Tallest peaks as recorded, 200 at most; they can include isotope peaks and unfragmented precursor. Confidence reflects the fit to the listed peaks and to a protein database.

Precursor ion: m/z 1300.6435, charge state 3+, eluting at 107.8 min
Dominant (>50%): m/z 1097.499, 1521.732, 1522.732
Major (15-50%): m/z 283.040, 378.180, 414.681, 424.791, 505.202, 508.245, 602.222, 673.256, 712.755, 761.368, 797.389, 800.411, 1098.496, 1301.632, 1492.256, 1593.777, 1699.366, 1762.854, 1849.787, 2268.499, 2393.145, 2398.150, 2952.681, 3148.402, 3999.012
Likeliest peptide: GADNFNAQVIILNHPGQINAGYAPVLDC(cam)HTAHIAC(cam)K (prob. 0.60)
Precursor neutral mass: 3898.909 Da
Explained peaks:
378.18  y3
505.20  b5
602.22  b6-NH3
673.26  b7-NH3
761.37  y13 2+
800.41  y7
1097.50  y9
1098.50  y9 M+1
1492.26  y27 2+
1521.73  y13
1522.73  y13 M+1
2393.15  y22

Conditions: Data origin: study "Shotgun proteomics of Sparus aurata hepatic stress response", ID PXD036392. Source species: Sparus aurata. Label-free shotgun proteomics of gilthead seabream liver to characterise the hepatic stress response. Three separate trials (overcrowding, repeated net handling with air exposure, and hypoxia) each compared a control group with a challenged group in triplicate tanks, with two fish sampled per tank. Experimental condition: material: liver; trial: net handling; time: 45 days. Protease for the digest: trypsin. The spectra were recorded on Q Exactive.